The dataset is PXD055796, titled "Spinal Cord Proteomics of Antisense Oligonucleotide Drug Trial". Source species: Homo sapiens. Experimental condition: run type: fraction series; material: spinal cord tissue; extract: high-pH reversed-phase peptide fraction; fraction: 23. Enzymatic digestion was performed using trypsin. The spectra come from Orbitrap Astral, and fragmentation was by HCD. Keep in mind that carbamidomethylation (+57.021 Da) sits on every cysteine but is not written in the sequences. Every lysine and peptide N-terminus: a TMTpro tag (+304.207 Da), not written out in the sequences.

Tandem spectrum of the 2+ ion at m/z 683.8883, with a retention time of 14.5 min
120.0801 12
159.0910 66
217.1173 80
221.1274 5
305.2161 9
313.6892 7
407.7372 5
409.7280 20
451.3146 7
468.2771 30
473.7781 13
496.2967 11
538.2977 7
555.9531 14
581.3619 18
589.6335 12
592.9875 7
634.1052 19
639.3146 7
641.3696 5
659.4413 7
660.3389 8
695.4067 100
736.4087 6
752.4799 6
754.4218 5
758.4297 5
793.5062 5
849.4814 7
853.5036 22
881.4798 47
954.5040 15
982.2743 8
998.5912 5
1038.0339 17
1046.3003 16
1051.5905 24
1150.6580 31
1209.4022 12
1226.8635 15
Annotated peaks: [(159.0910, "immonium W"), (217.1173, "y(2)"), (305.2161, "tag ion"), (468.2771, "b(1)"), (581.3619, "b(2)"), (695.4067, "b(3)"), (881.4798, "b(4)"), (1051.5905, "b(6)"), (1150.6580, "b(7)")]
First choice: YLNWIGVPT
Conf.: secure
PTMs: only the fixed ones
Molecular formula: C60[13C]7H100N12[15N]2O16
Monoisotopic mass: 1365.7617 Da
Error: +0.2 ppm
Explained intensity: 57%
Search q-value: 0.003
Observed mass: 1365.762 Da
Stretches of unproven order: I5-G6, P8-T9